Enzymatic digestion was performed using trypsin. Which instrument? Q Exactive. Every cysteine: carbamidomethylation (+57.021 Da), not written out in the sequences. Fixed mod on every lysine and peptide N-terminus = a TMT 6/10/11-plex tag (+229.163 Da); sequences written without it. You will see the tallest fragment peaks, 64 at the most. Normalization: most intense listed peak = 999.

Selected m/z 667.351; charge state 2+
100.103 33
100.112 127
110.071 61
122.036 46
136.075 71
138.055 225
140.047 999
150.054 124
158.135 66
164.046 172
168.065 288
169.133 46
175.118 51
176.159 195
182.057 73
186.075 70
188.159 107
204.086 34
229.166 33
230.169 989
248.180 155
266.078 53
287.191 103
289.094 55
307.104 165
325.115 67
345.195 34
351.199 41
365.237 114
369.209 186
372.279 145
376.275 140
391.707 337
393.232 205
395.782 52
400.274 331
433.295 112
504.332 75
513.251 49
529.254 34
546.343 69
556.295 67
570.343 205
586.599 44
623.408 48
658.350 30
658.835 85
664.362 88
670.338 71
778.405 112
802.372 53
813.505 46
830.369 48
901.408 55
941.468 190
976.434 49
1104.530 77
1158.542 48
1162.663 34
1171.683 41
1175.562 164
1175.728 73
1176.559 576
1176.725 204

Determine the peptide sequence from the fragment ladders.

Precursor m/z = 667.351, charge = 2+, neutral mass = 1332.687 Da.

y series, C-terminal end first, starting from the mass of water plus a proton (19.018):
y1 376.275: +357.257 = K(+229.16)
y2 433.295: +57.020 = G
y3 504.332: +71.037 = A
y4 664.362: +160.030 = C(+57.02)
y5 778.405: +114.043 = N
y6 941.468: +163.063 = Y
Mass difference, last y ion to MH+: 392.23 = Y with the terminal +229.16

b series read N-terminus first; origin at a proton (1.007):
b1 393.232: +392.225 = Y with the terminal +229.16
b2 556.295: +163.063 = Y
b3 670.338: +114.043 = N
b4 830.369: +160.031 = C(+57.02)
b5 901.408: +71.039 = A
Gap from the last b ion to MH+ - H2O: 414.28 = a gap consistent with G + K(+229.16)

Matched to YYNCAGK, 1332.690 Da calc.

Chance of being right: 99%
Fragment ions: 136.08: Imm-Y; 230.17: whole tag; 365.24: a1; 376.28: y1; 393.23: b1; 433.30: y2; 504.33: y3; 556.30: b2; 658.35: p-H2O++; 658.84: p-NH3++; 664.36: y4; 670.34: b3; 778.41: y5; 802.37: a4; 830.37: b4; 901.41: b5; 941.47: y6